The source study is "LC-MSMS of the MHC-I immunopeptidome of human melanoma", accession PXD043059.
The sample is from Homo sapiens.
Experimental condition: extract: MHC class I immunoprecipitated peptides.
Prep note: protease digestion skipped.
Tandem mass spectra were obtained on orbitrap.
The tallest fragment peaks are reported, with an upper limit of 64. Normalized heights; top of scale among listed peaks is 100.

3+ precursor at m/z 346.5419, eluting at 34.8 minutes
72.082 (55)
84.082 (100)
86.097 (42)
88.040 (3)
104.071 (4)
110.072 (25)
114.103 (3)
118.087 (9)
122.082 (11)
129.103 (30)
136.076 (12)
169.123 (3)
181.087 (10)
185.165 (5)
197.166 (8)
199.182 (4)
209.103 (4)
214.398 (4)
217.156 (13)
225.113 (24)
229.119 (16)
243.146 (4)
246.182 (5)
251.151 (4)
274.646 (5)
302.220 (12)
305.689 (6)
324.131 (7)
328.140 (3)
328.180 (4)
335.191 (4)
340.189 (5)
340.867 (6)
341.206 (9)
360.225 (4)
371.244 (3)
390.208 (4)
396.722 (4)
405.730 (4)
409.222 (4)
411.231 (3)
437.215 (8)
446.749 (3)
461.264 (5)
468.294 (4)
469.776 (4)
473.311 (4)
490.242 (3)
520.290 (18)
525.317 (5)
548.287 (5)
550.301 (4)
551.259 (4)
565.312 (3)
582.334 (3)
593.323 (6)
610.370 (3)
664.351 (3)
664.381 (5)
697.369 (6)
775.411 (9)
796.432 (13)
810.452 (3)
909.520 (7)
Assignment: KIDAHLNKV 99%
PTMs: none | Formula: C46H80N14O13 | Precursor mass error: +0.9 ppm | Bonds covered: 8 of 8 | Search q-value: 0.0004 | Source protein: Ubiquitin-like modifier-activating enzyme 6 (UBA6, A0AVT1) | Location: 537-545 | Measured neutral mass: 1036.604 Da
Annotated peaks:
72.082 (55) immonium V
84.082 (100) immonium K-NH3
86.097 (42) immonium L/I
88.040 (3) immonium D
104.071 (4) none
110.072 (25) immonium H
114.103 (3) none
118.087 (9) y_1
122.082 (11) none
129.103 (30) none
136.076 (12) none
169.123 (3) none
181.087 (10) none
185.165 (5) none
197.166 (8) none
199.182 (4) none
209.103 (4) none
214.398 (4) none
217.156 (13) none
225.113 (24) none
229.119 (16) none
243.146 (4) none
246.182 (5) y_2
251.151 (4) none
274.646 (5) b_5-NH3++
302.220 (12) none
305.689 (6) y_5++
324.131 (7) int DAH
328.140 (3) none
328.180 (4) none
335.191 (4) none
340.189 (5) b_3-NH3
340.867 (6) prec-NH3+++
341.206 (9) y_6++
360.225 (4) y_3
371.244 (3) none
390.208 (4) y_7-NH3++
396.722 (4) b_7++
405.730 (4) none
409.222 (4) none
411.231 (3) none
437.215 (8) int IDAH
446.749 (3) y_8-NH3++
461.264 (5) none
468.294 (4) none
469.776 (4) none
473.311 (4) y_4
490.242 (3) none
520.290 (18) none
525.317 (5) none
548.287 (5) b_5-NH3
550.301 (4) none
551.259 (4) none
565.312 (3) b_5
582.334 (3) none
593.323 (6) none
610.370 (3) y_5
664.351 (3) none
664.381 (5) y_6-NH3
697.369 (6) none
775.411 (9) b_7-NH3
796.432 (13) y_7
810.452 (3) none
909.520 (7) y_8